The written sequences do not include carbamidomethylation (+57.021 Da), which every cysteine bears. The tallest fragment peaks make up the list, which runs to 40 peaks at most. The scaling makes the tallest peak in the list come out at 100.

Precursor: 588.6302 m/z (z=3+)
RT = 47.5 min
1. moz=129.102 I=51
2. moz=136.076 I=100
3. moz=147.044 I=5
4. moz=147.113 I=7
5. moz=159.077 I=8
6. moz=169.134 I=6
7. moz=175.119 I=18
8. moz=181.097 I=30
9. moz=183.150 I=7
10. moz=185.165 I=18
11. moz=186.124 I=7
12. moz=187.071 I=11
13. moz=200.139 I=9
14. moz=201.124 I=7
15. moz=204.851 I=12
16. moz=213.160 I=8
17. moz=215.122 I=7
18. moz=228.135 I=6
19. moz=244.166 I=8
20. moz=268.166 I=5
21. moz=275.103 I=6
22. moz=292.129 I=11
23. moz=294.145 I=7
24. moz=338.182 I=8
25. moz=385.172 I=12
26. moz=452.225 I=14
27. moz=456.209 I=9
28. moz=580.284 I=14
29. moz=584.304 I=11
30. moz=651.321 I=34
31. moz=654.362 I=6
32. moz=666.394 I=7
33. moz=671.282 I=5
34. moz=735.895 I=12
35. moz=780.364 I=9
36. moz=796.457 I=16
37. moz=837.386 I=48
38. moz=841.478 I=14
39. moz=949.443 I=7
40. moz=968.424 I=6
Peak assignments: 136.076 (imm Y) | 837.386 (y7) | 651.321 (y5) | 175.119 (y1) | 185.165 (a2) | 796.457 (b8) | 580.284 (y4) | 452.225 (y3) | 385.172 (int. PTAD) | 187.071 (int. AD) | 456.209 (int. PTADA) | 780.364 (y6) | 159.077 (int. AD-CO) | 338.182 (y2) | 213.160 (b2) | 968.424 (y8)
Hits: {"LVKPTADAMGEAQNYR": "99%"}
PTMs: none
Theoretical neutral mass: 1762.8672 Da
Matched intensity: 57%
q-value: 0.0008
Neutral mass: 1762.869 Da

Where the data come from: Proteins were digested with trypsin. Acquisition was done on Q Exactive.